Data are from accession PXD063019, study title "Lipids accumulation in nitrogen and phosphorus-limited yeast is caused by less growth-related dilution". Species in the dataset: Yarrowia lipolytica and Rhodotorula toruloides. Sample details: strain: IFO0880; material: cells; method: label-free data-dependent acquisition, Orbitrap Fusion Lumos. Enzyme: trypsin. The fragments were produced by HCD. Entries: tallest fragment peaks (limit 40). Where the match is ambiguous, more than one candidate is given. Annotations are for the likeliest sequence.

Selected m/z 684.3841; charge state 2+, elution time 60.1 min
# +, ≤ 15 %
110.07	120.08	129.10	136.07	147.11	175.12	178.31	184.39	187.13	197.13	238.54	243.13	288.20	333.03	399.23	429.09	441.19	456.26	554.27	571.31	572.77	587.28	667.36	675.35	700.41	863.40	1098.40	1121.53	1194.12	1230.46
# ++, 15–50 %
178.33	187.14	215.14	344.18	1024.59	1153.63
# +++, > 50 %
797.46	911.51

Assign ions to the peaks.
175.12 [y1 +R], 288.20 [y2 +I], 700.41 [y6], 797.46 [y7 +P], 399.23 [y7(2+)], 911.51 [y8 +N], 456.26 [y8(2+)], 1024.59 [y9 +I], 1153.63 [y10 +E], 215.14 [b2 +TL], 344.18 [b3 +E], 571.31 [b5 +IN], 197.13 [b2-H2O], 187.14 [a2], 243.13 [int LE]

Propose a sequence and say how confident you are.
{"TLEINPNNAIIR": "very strong, 99%"}